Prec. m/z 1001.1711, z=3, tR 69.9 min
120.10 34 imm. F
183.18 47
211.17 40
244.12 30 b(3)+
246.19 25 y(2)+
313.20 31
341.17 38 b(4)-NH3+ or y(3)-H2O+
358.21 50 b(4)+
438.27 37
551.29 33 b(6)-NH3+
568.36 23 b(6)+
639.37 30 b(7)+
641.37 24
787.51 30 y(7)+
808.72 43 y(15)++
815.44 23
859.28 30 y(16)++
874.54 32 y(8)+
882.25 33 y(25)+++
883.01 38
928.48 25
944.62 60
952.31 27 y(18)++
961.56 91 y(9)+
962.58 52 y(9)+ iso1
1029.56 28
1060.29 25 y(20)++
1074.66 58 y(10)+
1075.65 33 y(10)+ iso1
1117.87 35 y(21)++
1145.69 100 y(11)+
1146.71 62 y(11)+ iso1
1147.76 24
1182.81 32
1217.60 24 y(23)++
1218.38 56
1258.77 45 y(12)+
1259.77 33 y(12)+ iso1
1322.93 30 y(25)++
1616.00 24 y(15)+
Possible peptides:
1) N(+0.98)GANPLAEDDTGETPLFIAISSGNKEIVK: very likely, 90%
PTMs: deamidation on N1
Species: Exaiptasia diaphana
Precursor neutral mass: 3000.491 Da

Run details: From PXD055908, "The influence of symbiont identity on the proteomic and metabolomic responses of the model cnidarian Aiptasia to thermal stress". Species sampled: Exaiptasia diaphana. Experimental condition: material: host tissue fraction (symbionts removed). Proteolysis: trypsin. Note that the data were acquired on Orbitrap Fusion Lumos with HCD fragmentation. Fragments were measured at unit resolution, so match them within 0.5 m/z.